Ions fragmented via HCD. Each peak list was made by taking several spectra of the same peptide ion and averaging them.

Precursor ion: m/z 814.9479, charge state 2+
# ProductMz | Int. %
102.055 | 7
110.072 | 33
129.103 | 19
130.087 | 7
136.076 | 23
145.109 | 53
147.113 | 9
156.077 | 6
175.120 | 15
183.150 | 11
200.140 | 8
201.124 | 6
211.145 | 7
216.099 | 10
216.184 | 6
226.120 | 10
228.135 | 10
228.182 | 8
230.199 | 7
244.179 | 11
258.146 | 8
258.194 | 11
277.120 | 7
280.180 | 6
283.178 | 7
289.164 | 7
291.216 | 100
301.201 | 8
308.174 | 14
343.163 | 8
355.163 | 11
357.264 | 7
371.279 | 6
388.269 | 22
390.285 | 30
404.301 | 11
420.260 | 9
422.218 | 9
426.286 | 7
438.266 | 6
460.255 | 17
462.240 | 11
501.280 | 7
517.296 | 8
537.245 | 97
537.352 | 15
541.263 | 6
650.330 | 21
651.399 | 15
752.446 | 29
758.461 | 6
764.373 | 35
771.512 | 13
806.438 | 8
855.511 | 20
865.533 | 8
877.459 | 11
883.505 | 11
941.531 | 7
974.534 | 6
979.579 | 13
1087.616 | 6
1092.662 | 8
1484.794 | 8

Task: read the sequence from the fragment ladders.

Precursor m/z 814.9479, charge 2+, neutral mass 1627.881 Da.

y series from the C-terminal end, starting value H2O + H+ (19.018):
y1 291.216: +272.198 = K(+144.10)
y2 390.285: +99.069 = V
y3 537.352: +147.067 = F
y4 651.399: +114.047 = N
y5 752.446: +101.047 = T
y6 865.533: +113.087 = L/I
y7 979.579: +114.046 = N
y8 1092.662: +113.083 = L/I
The last y ion falls 536.23 short of MH+, which corresponds to unidentified residues

b ions: N-terminus first, starting mass one proton (1.007):
b1 308.174: +307.167 = Y with the terminal +144.10
b2 422.218: +114.044 = N
b3 537.245: +115.027 = D
b4 650.330: +113.085 = L/I
b5 764.373: +114.043 = N
b6 877.459: +113.086 = L/I

Assigned peptide [+144.1021]-YNDINITNFVK[+144.1021], theoretical mass 1627.881 Da. The masses do not tell L from I, so that choice is not read from the ladders.

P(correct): 99%
Labelled peaks:
- y1, 291.216
- b3, 537.245
- whole tag, 145.109
- b5, 764.373
- y2, 390.285
- y5, 752.446
- imm. Y, 136.076
- b4, 650.330
- y4, 651.399
- y3, 537.352
- b1, 308.174
- y7, 979.579
- b6, 877.459
- internal TNFV, 462.240
- internal IN, 228.135
- internal TN, 216.099
- b2, 422.218
- y6, 865.533
- internal IN-CO, 200.140
- y8, 1092.662
- internal NDI, 343.163
- p-NH3^2+, 806.438
- a1, 280.180